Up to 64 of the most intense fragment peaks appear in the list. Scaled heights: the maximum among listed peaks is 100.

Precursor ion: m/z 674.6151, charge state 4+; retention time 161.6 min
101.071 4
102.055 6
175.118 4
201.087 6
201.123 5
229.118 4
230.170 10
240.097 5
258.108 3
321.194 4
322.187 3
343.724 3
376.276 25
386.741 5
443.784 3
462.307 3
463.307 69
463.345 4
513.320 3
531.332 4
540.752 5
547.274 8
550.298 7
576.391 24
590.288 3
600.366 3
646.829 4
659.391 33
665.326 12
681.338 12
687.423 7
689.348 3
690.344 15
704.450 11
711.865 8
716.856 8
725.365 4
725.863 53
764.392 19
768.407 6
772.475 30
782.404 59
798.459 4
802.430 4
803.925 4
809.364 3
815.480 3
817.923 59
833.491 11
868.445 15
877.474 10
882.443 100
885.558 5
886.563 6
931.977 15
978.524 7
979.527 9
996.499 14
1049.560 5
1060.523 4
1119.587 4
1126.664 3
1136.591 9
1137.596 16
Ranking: {"(+229.16)-AMDFDRDVLSALAEVEQLSK(+229.16)": 0.99}
Modifications: a TMT 6/10/11-plex tag on the N-terminus and a TMT 6/10/11-plex tag on K20
Formula: C112[13C]8H197N27[15N]2O38S
Theoretical neutral mass: 2694.4304 Da
Error: +0.3 ppm
Intensity explained: 68%
Cleavages seen: 15 of 19
Precursor neutral mass: 2694.431 Da
Residues whose order the peaks leave open: A1-D3, F4-D5, R6-D7
Fragment annotation:
376.276 → y1 +K(+229.16)
463.307 → y2 +S
576.391 → y3 +L
704.450 → y4 +Q
833.491 → y5 +E
547.274 → b3 +(+229.16)-AMD
809.364 → b5 +FD
540.752 → b7^2 +RD
590.288 → b8^2 +V
646.829 → b9^2 +L
690.344 → b10^2 +S
725.863 → b11^2 +A
782.404 → b12^2 +L
817.923 → b13^2 +A
882.443 → b14^2 +E
931.977 → b15^2 +V
996.499 → b16^2 +E
1060.523 → b17^2 +Q
687.423 → y4-NH3
343.724 → y4-H2O^2
815.480 → y5-H2O
681.338 → b10-H2O^2
716.856 → b11-H2O^2
201.087 → int AE
201.123 → int LS
229.118 → int EV
240.097 → int EQ-H2O
258.108 → int EQ
101.071 → immonium Q
102.055 → immonium E
230.170 → cleaved tag

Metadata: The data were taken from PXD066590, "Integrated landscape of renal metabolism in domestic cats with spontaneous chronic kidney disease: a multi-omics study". Taxon: Felis catus. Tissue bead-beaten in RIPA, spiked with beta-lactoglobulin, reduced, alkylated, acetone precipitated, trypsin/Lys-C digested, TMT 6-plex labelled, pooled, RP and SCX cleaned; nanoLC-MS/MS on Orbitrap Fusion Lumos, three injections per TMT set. Conditions of this sample: material: kidney medulla. Digest: trypsin. Data acquired on Orbitrap Fusion Lumos.